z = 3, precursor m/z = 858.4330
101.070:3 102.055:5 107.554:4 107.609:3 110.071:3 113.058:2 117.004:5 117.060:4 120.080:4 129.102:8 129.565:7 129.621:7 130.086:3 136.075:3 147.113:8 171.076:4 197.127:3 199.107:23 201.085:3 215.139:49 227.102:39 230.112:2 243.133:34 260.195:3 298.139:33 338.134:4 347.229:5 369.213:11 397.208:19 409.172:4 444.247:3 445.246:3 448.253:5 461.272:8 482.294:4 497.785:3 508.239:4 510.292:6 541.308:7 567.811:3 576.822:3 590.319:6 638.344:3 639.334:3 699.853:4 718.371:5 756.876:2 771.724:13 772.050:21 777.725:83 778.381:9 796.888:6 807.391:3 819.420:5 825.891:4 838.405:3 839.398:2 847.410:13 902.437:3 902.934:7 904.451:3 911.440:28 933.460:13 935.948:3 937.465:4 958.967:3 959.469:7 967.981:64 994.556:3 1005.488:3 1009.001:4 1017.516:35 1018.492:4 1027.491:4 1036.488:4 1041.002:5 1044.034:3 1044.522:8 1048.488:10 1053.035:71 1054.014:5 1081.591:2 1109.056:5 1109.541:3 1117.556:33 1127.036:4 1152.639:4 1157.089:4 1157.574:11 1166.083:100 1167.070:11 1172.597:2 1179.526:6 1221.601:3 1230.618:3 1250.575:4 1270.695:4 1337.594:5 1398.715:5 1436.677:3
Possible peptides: {"IEPEAVLQTRVSAMDNTQENSLK": 0.99}
PTMs: none
Bonds covered: 21 of 22
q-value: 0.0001
Taxon: Homo sapiens
Measured neutral mass: 2572.277 Da
Labelled peaks: {"immonium Q": 101.070, "immonium E": 102.055, "y1-H2O+": 129.102, "y1-NH3+": 130.086, "y1+": 147.113, "internal EP-CO": 199.107, "internal EA": 201.085, "a2+": 215.139, "internal EP": 227.102, "internal QT": 230.112, "b2+": 243.133, "y2+": 260.195, "internal PEA": 298.139, "y3+": 347.229, "internal PEAV": 397.208, "y4-NH3+": 444.247, "y4+": 461.272, "internal PEAVL": 510.292, "y5+": 590.319, "b6+": 639.334, "y6+": 718.371, "y21+++": 777.725, "y14++": 796.888, "y7+": 819.420, "y15-H2O++": 838.405, "y15++": 847.410, "y16-H2O++": 902.437, "y16-NH3++": 902.934, "y16++": 911.440, "y8+": 933.460, "y17-NH3++": 959.469, "y17++": 967.981, "y18-NH3++": 1009.001, "y18++": 1017.516, "y19-H2O++": 1044.034, "y19-NH3++": 1044.522, "y9+": 1048.488, "y19++": 1053.035, "y20++": 1117.556, "y21++": 1166.083, "y10+": 1179.526, "y22-H2O++": 1221.601, "y11+": 1250.575, "y12+": 1337.594, "y13+": 1436.677}

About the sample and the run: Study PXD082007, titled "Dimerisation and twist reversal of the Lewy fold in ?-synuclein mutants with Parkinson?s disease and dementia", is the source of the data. Biological source: Homo sapiens. Conditions of this sample: material: brain; extract: sarkosyl-insoluble fraction; method: label-free LC-MS/MS, Q Exactive Plus. Enzyme used for proteolysis: trypsin. Dissociation method: HCD.